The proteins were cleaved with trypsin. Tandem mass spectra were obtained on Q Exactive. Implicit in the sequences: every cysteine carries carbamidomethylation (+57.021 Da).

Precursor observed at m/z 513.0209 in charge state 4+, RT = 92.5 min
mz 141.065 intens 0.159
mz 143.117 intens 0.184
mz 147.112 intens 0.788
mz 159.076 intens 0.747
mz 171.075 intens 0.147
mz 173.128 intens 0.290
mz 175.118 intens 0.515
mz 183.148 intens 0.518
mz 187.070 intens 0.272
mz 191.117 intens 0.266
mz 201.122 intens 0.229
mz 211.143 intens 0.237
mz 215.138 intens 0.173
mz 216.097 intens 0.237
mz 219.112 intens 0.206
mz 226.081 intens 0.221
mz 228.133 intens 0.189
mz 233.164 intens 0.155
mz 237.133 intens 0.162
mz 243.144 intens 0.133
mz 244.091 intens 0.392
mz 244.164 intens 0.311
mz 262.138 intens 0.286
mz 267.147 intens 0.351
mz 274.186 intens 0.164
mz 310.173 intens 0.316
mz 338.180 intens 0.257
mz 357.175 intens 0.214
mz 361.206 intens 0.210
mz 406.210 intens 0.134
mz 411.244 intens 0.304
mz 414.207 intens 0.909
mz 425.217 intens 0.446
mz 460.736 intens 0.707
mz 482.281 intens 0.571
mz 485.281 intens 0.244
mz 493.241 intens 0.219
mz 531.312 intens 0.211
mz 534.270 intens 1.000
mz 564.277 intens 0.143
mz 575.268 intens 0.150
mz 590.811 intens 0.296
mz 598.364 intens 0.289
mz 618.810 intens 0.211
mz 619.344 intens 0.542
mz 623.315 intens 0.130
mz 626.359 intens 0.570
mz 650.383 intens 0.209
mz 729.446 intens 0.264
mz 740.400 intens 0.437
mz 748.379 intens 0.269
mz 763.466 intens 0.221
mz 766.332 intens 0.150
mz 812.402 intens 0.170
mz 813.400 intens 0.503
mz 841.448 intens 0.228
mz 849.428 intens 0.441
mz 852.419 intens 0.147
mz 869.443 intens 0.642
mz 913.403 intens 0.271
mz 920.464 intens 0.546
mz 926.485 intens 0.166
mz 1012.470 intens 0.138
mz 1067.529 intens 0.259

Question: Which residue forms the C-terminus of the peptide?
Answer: R, that is, arginine.

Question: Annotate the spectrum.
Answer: 175.118: y1 +R; 274.186: y2 +V; 411.244: y3 +H; 482.281: y4 +A; 619.344: y5 +H; 310.173: y5++; 748.379: y6 +E; 849.428: y7 +T; 425.217: y7++; 920.464: y8 +A; 460.736: y8++; 1067.529: y9 +F; 534.270: y9++; 590.811: y10++ +L; 414.207: b3 +RQE; 626.359: b5 +VI; 740.400: b6 +N; 869.443: b7 +E; 852.419: b7-NH3; 598.364: a5; 841.448: a7; 191.117: FA-CO internal; 216.097: NE-CO internal; 219.112: FA internal; 226.081: NE-H2O internal; 228.133: IN internal; 237.133: HV internal; 244.091: NE internal; 357.175: QEV internal

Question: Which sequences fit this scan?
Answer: RQEVINELFATEHAHVR, 0.99

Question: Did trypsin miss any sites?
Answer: Number missed: 1, directly after R1.